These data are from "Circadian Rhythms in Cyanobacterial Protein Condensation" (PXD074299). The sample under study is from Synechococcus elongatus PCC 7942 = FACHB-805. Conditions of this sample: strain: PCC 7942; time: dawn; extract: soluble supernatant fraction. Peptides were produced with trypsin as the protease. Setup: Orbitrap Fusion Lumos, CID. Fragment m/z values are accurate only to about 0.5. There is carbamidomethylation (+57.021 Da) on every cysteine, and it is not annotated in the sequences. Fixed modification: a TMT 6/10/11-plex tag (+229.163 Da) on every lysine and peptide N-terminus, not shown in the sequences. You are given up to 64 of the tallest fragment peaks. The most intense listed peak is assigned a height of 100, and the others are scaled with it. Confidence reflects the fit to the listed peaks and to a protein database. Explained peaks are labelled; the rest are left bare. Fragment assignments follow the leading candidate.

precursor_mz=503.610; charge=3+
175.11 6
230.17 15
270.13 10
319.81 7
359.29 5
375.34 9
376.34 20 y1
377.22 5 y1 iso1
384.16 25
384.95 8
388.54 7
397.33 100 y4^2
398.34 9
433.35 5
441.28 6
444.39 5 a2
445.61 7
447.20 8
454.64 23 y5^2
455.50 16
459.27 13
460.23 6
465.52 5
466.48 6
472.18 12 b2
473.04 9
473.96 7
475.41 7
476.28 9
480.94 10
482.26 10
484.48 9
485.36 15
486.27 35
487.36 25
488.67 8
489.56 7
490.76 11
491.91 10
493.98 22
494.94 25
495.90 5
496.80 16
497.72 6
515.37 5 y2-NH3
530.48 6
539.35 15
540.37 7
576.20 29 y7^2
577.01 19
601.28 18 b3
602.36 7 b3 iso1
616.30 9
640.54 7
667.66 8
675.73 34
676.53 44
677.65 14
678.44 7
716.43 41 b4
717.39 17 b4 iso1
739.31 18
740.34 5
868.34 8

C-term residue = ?
K (lysine).

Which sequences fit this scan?
EIEDCTRK
Reliability: probable
Lower-ranked matches: -

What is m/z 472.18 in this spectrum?
Peak m/z 472.18 -> b2: the first 2 residues (EI), charge 1+.